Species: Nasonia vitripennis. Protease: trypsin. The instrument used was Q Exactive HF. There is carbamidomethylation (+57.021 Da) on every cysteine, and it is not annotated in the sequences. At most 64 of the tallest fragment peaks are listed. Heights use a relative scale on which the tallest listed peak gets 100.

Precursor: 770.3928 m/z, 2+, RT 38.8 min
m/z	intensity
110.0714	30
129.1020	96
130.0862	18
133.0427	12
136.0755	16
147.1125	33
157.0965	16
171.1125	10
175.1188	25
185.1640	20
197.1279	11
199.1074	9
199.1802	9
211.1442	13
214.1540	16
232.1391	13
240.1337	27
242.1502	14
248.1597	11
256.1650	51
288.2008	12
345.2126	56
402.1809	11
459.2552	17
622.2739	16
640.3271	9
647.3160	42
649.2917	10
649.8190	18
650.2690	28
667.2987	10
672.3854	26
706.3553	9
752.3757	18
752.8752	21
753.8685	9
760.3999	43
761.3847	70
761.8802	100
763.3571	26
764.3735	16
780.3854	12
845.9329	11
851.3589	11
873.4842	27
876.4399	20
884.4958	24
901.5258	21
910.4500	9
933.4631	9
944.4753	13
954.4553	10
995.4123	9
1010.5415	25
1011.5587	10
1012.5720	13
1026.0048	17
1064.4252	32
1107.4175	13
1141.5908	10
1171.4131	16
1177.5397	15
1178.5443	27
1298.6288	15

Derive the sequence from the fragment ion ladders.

With m/z 770.3928 and charge 2+, the precursor has a neutral mass of 1538.771 Da.

Beginning at water plus a proton (19.018), read the y ions from the C-terminus:
y1 147.1125: +128.0947 = K
y2 248.1597: +101.0472 = T
y3 345.2126: +97.0529 = P
y4 459.2552: +114.0426 = N
y6 647.3160: +188.0608 = a gap that could be G + M, or S + T
y7 760.3999: +113.0839 = L/I
y8 873.4842: +113.0843 = L/I
y9 1010.5415: +137.0573 = H
y11 1298.6288: +288.0873 = a gap that could be C(+57.02) + Q
Spacing between the final y ion and MH+: 241.15 = a gap that could be L/I + Q

The b ions, taken from the N-terminus, build up from a proton (1.007):
b2 242.1502: +241.1429 = a gap that could be L/I + Q
b3 402.1809: +160.0307 = C(+57.02)
b5 667.2987: +265.1178 = a gap that could be H + Q
b6 780.3854: +113.0867 = L/I

From b 402.1809, y 1010.5415 and the neutral mass: 128.06 = Q

These steps get as far as (241.1429 Da)CQHLL(188.0608 Da)NPTK, leaving the gaps open. Read L as L or I.

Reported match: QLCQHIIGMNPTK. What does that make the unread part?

The gap of 241.1429 is QL, calculated 241.143.
The gap of 188.0608 is GM, calculated 188.062.
The whole peptide comes to 1538.770 Da, against 1538.771 measured.

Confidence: 0.99
Peaks accounted for:
ion	m/z
imm(H)	110.0714
y1-H2O	129.1020
y1-NH3	130.0862
imm(C(cam))	133.0427
y1	147.1125
internal IG	171.1125
internal PT	199.1074
a2	214.1540
b2	242.1502
y2	248.1597
y3	345.2126
b3	402.1809
y4	459.2552
y6	647.3160
b5-H2O	649.2917
y11 2+	649.8190
b5-NH3	650.2690
b5	667.2987
y12 2+	706.3553
y7	760.3999
precursor-H2O 2+	761.3847
precursor-NH3 2+	761.8802
b6-NH3	763.3571
b6	780.3854
y8	873.4842
b7-NH3	876.4399
b8-NH3	933.4631
y9	1010.5415
b10-NH3	1178.5443
y11	1298.6288